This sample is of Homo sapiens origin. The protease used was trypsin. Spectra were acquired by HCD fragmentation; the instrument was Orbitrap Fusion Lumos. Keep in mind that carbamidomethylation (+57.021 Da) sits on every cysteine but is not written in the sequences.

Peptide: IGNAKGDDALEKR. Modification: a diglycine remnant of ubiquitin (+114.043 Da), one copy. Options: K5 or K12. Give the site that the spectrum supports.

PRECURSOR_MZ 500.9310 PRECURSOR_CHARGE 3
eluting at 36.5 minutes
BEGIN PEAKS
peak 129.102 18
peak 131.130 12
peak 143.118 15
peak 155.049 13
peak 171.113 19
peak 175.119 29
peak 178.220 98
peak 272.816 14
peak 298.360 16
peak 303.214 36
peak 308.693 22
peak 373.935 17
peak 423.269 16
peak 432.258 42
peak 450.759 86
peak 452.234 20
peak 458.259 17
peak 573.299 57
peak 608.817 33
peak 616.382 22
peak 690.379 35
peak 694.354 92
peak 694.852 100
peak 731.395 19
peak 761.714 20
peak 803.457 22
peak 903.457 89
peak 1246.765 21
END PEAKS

Looking at y2 at 303.214, y3 at 432.258 and y8 at 903.457, the match is with K5, not with K12. The residue carrying it is K5: IGNAK(gg)GDDALEKR.

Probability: 99%
Peak assignments: 143.12 (a2) | 171.11 (b2) | 175.12 (y1) | 303.21 (y2) | 308.69 (y5²⁺) | 432.26 (y3) | 452.23 (y8²⁺) | 573.30 (y9²⁺) | 608.82 (y10²⁺) | 616.38 (y5) | 694.35 (y12²⁺) | 694.85 (y12²⁺ iso1) | 731.40 (y6) | 903.46 (y8)